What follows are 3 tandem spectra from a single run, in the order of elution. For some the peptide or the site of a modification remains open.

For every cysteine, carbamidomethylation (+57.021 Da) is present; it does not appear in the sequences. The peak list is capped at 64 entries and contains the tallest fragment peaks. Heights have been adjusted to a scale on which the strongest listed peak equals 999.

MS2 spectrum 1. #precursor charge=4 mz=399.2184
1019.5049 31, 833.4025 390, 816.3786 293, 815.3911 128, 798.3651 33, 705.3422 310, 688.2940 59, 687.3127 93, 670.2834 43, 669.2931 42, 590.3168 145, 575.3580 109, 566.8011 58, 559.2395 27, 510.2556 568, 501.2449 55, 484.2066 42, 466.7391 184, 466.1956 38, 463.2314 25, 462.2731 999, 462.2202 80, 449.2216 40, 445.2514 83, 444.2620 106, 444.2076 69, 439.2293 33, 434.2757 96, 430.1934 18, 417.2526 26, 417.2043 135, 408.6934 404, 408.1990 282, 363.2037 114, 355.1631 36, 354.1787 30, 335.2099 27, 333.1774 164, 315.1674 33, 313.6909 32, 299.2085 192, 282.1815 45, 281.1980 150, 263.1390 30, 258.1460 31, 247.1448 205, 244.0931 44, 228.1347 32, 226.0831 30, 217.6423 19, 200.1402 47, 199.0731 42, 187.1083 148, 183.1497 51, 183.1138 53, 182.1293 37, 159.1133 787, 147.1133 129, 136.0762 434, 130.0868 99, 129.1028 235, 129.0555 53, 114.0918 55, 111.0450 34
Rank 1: KAVYISVQDKEGEK
Probability: 0.99
Also possible: nothing close
Calculated mass: 1592.8410 Da
Organism: Homo sapiens
Peak labels: {"129.1028": "y1-H2O", "130.0868": "y1-NH3", "136.0762": "Y immonium", "147.1133": "y1", "159.1133": "internal SV-CO", "182.1293": "b2-H2O", "183.1138": "b2-NH3", "187.1083": "internal SV", "200.1402": "b2", "228.1347": "internal VQ", "244.0931": "internal QD", "258.1460": "y2-H2O", "263.1390": "internal VY", "281.1980": "b3-H2O", "282.1815": "b3-NH3", "299.2085": "b3", "315.1674": "y3-H2O", "333.1774": "y3", "408.1990": "y7-H2O 2+", "408.6934": "y7-NH3 2+", "417.2043": "y7 2+", "430.1934": "internal SVQD", "434.2757": "a4", "444.2076": "y4-H2O", "444.2620": "b4-H2O", "462.2202": "y4", "462.2731": "b4", "466.7391": "y8 2+", "501.2449": "y9-H2O 2+", "510.2556": "y9 2+", "566.8011": "y10 2+", "575.3580": "b5", "590.3168": "y5", "705.3422": "y6", "815.3911": "y7-H2O", "816.3786": "y7-NH3", "833.4025": "y7", "1019.5049": "y9"}

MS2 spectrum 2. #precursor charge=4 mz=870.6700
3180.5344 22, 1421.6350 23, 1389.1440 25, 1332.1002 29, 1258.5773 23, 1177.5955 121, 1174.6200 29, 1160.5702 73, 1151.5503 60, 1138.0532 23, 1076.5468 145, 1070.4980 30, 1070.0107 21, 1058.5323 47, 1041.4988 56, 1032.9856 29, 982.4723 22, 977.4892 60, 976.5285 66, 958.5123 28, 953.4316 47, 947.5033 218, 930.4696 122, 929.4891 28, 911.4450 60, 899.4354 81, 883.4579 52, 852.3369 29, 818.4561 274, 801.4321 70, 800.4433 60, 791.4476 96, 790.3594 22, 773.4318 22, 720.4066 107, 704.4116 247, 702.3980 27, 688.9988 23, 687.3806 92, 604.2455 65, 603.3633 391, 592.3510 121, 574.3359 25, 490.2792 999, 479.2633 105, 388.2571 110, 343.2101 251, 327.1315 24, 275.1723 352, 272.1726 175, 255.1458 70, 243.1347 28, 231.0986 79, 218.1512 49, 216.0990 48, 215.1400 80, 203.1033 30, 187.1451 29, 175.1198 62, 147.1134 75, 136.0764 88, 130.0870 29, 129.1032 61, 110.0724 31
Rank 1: GIVEDFNYGTLLRLDCSQGYTEENTIFAPR isolated at M+1
Probability: 0.80
Also possible: nothing close
Peak labels: {"136.0764": "Y immonium", "175.1198": "y1", "187.1451": "internal TL-CO", "203.1033": "internal TE-CO", "215.1400": "internal TL", "216.0990": "internal SQ", "231.0986": "internal TE", "255.1458": "y2-NH3", "272.1726": "y2", "343.2101": "y3", "490.2792": "y4", "603.3633": "y5", "687.3806": "y6-NH3", "704.4116": "y6", "800.4433": "y7-H2O", "801.4321": "y7-NH3", "818.4561": "y7", "929.4891": "y8-H2O", "930.4696": "y8-NH3", "947.5033": "y8", "1032.9856": "b18-NH3 2+", "1041.4988": "b18 2+", "1058.5323": "y9-H2O", "1070.0107": "b19 2+", "1070.4980": "y27 3+", "1076.5468": "y9", "1151.5503": "b20 2+", "1160.5702": "y10-NH3", "1177.5955": "y10"}

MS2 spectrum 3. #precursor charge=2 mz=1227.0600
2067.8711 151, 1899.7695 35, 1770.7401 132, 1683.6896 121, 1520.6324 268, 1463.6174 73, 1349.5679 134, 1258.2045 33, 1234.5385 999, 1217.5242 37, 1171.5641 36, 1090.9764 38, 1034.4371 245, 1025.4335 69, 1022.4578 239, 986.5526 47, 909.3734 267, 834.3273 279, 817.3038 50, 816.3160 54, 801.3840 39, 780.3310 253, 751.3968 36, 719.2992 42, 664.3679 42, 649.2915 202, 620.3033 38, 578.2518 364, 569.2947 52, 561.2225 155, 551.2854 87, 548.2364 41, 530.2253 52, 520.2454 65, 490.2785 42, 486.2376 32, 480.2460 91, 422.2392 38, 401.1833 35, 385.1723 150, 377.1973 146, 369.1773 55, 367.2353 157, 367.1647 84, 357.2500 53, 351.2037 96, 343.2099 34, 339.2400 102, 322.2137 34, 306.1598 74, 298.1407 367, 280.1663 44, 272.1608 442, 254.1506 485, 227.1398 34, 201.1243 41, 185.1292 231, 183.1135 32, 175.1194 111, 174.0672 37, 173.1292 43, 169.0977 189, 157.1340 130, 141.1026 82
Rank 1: ALSLPAESYGNDPDIEM[+15.9949]AWAMR
Probability: 0.60
Also possible: nothing close
Peak labels: {"157.1340": "a2", "175.1194": "y1", "185.1292": "b2", "254.1506": "b3-H2O", "272.1608": "b3", "298.1407": "internal PAE", "306.1598": "y2", "367.2353": "b4-H2O", "377.1973": "y3", "385.1723": "internal PAES", "548.2364": "internal PAESY", "664.3679": "b7-H2O", "751.3968": "b8-H2O", "1171.5641": "y10-CH4SO"}

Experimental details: Material from Homo sapiens was analysed. Tandem mass spectra were obtained by HCD.